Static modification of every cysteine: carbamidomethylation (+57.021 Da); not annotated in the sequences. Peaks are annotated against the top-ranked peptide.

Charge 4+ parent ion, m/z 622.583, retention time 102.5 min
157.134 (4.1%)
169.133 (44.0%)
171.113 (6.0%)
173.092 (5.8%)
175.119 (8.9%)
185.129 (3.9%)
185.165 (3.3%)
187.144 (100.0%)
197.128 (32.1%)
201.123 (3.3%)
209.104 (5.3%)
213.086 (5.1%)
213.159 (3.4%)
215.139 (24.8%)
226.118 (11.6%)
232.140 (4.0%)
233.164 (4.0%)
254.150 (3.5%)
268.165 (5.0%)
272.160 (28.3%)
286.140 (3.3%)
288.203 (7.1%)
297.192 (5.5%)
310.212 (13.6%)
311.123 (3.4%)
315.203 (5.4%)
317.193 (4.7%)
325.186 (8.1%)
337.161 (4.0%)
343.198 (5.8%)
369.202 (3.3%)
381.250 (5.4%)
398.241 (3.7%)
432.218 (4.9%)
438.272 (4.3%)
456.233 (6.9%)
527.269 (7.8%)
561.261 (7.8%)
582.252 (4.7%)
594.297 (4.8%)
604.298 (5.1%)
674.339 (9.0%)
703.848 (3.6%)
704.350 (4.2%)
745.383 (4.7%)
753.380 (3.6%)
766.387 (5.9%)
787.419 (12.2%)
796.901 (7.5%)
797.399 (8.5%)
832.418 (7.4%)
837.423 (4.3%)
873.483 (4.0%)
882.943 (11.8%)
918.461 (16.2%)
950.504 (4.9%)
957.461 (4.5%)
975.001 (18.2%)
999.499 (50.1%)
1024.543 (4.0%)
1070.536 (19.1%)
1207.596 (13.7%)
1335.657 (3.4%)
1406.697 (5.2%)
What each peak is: 175.119 y1, 232.140 y2, 369.202 y3, 456.233 y4, 527.269 y5, 674.339 y6, 787.419 y7, 999.499 y9, 1070.536 y10, 1207.596 y11, 604.298 y11^2, 1335.657 y12, 1406.697 y13, 703.848 y13^2, 753.380 y14^2, 796.901 y15^2, 832.418 y16^2, 882.943 y17^2, 918.461 y18^2, 975.001 y19^2, 1024.543 y20^2, 215.139 b2, 272.160 b3, 343.198 b4, 197.128 b2-H2O, 254.150 b3-H2O, 325.186 b4-H2O, 187.144 a2, 315.203 a4, 157.134 internal LA-CO, 171.113 internal IG, 173.092 internal AT, 185.129 internal LA, 185.165 internal VL-CO, 209.104 internal HA, 213.086 internal PD, 213.159 internal VL, 226.118 internal GAP, 268.165 internal APV, 310.212 internal PVL, 337.161 internal AQH, 381.250 internal APVL, 704.350 y13^2 iso1, 797.399 y15^2 iso1
Call: TIGAPVLATASVAQHAPDLFASHGR
Posterior probability: 0.99
Modifications: none; Molecular formula: C110H175N33O33; Backbone bonds with an ion: 22 of 24; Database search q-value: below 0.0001; Protein match: Adenylate/guanylate cyclase (SPO0751, Q5LVF1); Taxon: Ruegeria pomeroyi

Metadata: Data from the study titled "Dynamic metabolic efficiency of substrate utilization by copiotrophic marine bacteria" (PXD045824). The study's record names Alteromonas macleodii and Ruegeria pomeroyi DSS-3. The sample: strain: DSS-3; material: cells; medium: glucose + acetate. The peptides result from digestion with trypsin. The mass spectrometer was Orbitrap Fusion.